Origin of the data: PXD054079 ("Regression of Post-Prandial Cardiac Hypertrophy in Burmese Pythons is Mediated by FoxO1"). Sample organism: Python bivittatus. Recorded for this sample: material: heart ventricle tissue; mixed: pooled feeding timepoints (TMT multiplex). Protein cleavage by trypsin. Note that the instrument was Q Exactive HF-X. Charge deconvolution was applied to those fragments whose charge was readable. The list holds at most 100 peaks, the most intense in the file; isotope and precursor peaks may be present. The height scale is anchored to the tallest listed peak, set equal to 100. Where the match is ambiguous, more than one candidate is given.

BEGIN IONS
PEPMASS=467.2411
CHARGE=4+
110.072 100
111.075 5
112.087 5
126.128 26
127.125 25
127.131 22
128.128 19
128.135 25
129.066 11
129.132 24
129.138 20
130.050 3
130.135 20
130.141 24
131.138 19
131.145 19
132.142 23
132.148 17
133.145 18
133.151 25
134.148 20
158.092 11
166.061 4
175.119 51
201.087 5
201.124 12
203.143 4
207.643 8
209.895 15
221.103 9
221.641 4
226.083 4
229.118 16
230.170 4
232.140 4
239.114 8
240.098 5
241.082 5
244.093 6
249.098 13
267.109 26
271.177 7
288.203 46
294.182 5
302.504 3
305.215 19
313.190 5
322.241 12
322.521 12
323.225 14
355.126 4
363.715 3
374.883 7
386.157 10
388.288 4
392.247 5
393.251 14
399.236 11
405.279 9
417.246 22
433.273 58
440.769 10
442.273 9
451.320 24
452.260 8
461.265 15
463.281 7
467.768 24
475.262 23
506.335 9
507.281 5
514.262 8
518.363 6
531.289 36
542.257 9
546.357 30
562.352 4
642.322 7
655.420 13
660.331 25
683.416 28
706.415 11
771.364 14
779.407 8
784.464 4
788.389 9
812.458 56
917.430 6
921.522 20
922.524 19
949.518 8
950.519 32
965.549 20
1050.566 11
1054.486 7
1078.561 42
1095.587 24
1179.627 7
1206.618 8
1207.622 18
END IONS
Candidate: (tmtpro)-QIHEHEQENELR
Certainty: confident, 99%
PTMs: a TMTpro tag on the N-terminus
Precursor mass error: +0.0 ppm
Intensity explained: 71%
Protein's organism: Python bivittatus
Measured neutral mass: 1864.935 Da
Order not fixed by the main ion series: none
Matched peaks:
110.07	immonium H
111.08	immonium H isotope
112.09	immonium R-17
126.13	reporter
127.13	reporter
127.13	reporter
128.13	reporter
128.14	reporter
129.13	reporter
129.14	reporter
130.14	reporter
130.14	reporter
131.14	reporter
131.15	reporter
132.14	reporter
132.15	reporter
133.15	reporter
133.15	reporter
134.15	reporter
158.09	y1-17
175.12	y1
226.08	internal EN-18
239.11	internal HE-28
244.09	internal EN
249.10	internal HE-18
267.11	internal HE
271.18	y2-17
288.20	y2
305.22	intact tag
399.24	y3-18
405.28	a1
417.25	y3
433.27	b1
475.26	b5^2+
514.26	y4-17
518.36	a2
531.29	y4
546.36	b2
642.32	y5-18
655.42	a3
660.33	y5
683.42	b3
771.36	y6-17
784.46	a4
788.39	y6
812.46	b4
917.43	y7
921.52	a5
922.52	a5 isotope
949.52	b5
1050.57	a6
1054.49	y8
1078.56	b6
1206.62	b7